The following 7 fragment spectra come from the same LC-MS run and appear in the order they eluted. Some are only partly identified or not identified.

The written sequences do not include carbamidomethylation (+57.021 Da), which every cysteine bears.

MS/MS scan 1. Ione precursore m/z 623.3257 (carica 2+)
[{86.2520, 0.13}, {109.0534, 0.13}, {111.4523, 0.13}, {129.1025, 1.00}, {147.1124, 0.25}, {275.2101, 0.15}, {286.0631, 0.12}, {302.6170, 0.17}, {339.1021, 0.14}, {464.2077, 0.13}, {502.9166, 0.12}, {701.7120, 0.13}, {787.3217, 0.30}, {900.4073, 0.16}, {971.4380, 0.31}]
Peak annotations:
- y1 +K, 147.1124
- y2 +K, 275.2101
- b6, 787.3217
- b7 +L, 900.4073
- b8 +A, 971.4380
- y1-H2O, 129.1025
Candidates:
  REEENELAKK: 90%
Modified residues: none; Precursor error: +0.6 ppm; Order not fixed by the main ion series: R1-E6

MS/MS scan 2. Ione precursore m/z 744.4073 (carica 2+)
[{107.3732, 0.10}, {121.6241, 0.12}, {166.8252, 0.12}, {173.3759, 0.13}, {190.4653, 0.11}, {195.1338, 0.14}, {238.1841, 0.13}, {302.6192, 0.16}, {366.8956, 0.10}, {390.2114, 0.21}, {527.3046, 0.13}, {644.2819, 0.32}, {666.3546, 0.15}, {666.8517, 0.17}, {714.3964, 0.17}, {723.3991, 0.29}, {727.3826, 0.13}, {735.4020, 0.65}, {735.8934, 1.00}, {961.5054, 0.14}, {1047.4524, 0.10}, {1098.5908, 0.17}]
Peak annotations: none made
Candidates: no peptide assigned

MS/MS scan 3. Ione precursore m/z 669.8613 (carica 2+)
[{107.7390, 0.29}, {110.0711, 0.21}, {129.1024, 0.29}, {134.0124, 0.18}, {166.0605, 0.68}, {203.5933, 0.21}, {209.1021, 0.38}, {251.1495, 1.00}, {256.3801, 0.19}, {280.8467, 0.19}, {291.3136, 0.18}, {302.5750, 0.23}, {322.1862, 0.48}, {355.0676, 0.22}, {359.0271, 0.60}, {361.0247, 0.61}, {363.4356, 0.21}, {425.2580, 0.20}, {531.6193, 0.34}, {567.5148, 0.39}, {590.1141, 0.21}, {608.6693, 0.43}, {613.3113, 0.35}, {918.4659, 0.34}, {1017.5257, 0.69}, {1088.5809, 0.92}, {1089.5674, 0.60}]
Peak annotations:
- y8, 918.4659
- y9 +V, 1017.5257
- y10 +A, 1088.5809
- y11++ +H, 613.3113
- b2 +IH, 251.1495
- b3 +A, 322.1862
- y1-H2O, 129.1024
- imm. H, 110.0711
Candidates:
  IHAVASREEAQK: 85%
Modified residues: none; Precursor error: +2.2 ppm; Order not fixed by the main ion series: A5-K12

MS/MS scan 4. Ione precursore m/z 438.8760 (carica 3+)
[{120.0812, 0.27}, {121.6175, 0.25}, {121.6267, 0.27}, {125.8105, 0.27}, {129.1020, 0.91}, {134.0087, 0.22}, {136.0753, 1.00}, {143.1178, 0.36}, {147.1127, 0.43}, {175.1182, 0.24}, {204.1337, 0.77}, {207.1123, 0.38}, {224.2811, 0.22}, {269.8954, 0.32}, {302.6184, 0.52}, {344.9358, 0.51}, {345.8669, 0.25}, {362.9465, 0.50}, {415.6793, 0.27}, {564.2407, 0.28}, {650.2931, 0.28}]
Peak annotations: none made
Candidates: not identified

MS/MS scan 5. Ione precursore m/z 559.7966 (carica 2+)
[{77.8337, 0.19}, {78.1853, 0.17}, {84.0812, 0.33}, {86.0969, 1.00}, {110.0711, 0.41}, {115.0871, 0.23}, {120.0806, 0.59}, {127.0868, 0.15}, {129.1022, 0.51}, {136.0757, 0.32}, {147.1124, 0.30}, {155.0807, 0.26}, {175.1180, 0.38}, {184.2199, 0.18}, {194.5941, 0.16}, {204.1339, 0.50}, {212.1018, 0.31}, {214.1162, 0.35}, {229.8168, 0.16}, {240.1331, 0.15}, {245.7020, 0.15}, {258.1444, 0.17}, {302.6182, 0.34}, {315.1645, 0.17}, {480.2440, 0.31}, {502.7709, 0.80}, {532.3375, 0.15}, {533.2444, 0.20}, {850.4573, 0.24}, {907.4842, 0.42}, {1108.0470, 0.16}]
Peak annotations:
- y1 +K, 147.1124
- y2 +G, 204.1339
- y4 +FE, 480.2440
- y8, 850.4573
- y9 +G, 907.4842
- y10++ +P, 502.7709
- b3 +GGP, 212.1018
- y1-H2O, 129.1022
- y3-H2O, 315.1645
- internal GP-CO, 127.0868
- internal GP, 155.0807
- internal GSI-H2O, 240.1331
- internal GSI, 258.1444
- imm. K-NH3, 84.0812
- imm. L/I, 86.0969
- imm. F, 120.0806
Candidates:
  GGPGGSIIFEGK: 95%
Modified residues: none; Precursor error: +1.7 ppm; Order not fixed by the main ion series: G5-I8, F9-E10

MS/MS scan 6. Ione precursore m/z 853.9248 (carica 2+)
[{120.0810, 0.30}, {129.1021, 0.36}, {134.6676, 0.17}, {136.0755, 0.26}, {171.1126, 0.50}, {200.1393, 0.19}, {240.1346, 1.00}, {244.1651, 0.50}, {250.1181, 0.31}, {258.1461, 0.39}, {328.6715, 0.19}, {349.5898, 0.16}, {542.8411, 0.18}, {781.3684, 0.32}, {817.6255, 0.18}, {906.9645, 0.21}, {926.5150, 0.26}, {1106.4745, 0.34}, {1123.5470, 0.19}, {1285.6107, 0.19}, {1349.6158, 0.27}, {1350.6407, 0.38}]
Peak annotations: none made
Candidates: none found

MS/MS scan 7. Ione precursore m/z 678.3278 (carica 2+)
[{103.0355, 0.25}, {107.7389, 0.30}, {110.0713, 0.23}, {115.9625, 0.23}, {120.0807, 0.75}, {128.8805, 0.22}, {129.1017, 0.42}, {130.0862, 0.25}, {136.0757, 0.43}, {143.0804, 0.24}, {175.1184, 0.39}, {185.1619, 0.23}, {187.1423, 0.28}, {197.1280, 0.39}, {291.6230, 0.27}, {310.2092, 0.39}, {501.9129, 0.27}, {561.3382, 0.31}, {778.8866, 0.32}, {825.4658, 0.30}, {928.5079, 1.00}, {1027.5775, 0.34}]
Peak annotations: none made
Candidates: no confident match

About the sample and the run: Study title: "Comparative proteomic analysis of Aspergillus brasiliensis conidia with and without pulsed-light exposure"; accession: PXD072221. The sample analysed here came from Aspergillus brasiliensis CBS 101740. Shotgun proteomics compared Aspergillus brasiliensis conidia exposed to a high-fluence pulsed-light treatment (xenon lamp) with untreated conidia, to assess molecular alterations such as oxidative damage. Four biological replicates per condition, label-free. The peptides result from digestion with trypsin. Instrument | Q Exactive HF.